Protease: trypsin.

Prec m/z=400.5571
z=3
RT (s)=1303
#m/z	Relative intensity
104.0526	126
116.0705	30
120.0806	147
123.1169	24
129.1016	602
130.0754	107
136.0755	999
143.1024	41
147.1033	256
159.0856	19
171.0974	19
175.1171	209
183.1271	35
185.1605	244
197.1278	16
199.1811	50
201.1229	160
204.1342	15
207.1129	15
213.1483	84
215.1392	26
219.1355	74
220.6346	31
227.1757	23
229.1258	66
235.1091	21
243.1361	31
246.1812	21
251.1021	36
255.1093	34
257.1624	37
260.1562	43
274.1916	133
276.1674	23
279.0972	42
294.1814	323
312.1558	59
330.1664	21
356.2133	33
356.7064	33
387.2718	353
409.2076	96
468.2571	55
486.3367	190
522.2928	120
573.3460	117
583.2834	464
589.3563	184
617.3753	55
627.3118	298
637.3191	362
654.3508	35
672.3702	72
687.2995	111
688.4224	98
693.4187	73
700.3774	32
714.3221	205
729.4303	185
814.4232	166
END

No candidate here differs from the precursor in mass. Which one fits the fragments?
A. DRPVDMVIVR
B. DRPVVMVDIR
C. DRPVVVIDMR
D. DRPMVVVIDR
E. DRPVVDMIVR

(A)

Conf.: 0.99
Fragment matches:
104.0526: immonium M
175.1171: y1
255.1093: b2-NH3
257.1624: y2-NH3
274.1916: y2
312.1558: int. PVD
387.2718: y3
468.2571: b4
486.3367: y4
583.2834: b5
617.3753: y5
714.3221: b6